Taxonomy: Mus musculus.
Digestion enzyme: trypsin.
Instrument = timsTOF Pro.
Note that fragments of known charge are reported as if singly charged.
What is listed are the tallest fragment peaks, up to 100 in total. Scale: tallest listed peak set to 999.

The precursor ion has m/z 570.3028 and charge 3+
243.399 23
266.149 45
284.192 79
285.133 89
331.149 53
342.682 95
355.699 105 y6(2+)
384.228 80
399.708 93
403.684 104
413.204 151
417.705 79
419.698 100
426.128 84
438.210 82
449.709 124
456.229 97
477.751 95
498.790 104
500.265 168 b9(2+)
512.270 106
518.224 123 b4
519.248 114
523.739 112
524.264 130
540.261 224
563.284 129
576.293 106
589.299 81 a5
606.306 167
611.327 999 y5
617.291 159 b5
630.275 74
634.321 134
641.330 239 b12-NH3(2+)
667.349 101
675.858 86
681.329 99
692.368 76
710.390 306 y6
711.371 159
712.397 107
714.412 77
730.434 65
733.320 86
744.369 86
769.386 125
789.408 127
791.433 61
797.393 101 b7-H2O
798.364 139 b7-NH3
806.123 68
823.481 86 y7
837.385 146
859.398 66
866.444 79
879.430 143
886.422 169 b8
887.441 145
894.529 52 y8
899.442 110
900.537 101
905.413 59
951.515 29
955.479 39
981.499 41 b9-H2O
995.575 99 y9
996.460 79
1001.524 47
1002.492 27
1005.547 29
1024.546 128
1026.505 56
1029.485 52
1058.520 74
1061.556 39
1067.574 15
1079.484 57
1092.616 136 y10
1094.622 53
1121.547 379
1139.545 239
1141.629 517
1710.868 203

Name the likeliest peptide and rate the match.
MKEEVPTALVEAHVR (confident)

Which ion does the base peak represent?
The m/z 611.327 peak is y5, meaning the last 5 residues (EAHVR), charge 1+.